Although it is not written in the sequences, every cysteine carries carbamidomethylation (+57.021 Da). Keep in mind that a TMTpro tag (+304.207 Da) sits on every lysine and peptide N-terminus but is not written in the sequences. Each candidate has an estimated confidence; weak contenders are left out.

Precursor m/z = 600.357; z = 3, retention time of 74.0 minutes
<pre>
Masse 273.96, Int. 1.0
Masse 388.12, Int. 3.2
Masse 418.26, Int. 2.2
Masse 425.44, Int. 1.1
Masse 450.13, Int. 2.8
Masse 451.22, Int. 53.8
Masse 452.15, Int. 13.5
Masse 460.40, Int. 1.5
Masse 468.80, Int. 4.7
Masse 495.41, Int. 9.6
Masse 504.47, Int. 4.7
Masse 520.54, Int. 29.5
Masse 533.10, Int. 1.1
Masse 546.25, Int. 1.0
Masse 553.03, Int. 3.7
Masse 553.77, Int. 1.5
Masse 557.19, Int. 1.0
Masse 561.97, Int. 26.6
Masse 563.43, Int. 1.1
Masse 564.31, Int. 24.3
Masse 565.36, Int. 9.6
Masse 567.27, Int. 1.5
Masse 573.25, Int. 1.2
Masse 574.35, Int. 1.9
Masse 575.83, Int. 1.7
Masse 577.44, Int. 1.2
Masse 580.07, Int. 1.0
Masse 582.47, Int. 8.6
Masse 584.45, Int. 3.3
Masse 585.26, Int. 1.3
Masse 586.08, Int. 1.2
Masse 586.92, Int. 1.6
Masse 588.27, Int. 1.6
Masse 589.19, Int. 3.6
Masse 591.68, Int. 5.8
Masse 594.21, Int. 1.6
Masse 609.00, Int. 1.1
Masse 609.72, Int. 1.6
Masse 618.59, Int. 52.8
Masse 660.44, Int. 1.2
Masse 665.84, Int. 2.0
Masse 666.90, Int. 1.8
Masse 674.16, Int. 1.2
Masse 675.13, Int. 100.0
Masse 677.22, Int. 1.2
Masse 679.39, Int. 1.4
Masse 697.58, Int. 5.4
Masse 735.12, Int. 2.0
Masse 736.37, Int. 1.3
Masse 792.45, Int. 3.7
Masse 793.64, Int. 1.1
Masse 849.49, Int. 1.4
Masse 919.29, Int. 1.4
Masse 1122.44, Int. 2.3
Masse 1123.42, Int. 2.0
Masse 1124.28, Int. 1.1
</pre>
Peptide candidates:
1) LM[+15.9949]GLNSADLLK (0.99)
Modified residues: oxidation on M2 | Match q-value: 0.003 | Neutral mass: 1798.049 Da | Specificity: one end was not made by the enzyme | Residues whose order the peaks leave open: M2-G3, L4-S6
Labelled peaks: y1 = 451.22 | y2 = 564.31 | y4 = 792.45 | y8^2+ = 589.19 | b1 = 418.26 | b6^2+ = 468.80 | b7^2+ = 504.47 | b8 = 1122.44 | b8^2+ = 561.97 | b9^2+ = 618.59 | b10^2+ = 675.13 | b7-H2O^2+ = 495.41 | b10-H2O^2+ = 665.84 | y1 M+1 = 452.15 | y2 M+1 = 565.36 | y4 M+1 = 793.64 | b8 M+1 = 1123.42

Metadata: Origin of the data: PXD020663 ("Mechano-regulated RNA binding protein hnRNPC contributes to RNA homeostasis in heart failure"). The biological source of the sample is Homo sapiens. The sample was digested using trypsin. Setup: Orbitrap Fusion Lumos, CID. Expect fragment mass errors of up to 0.5 m/z.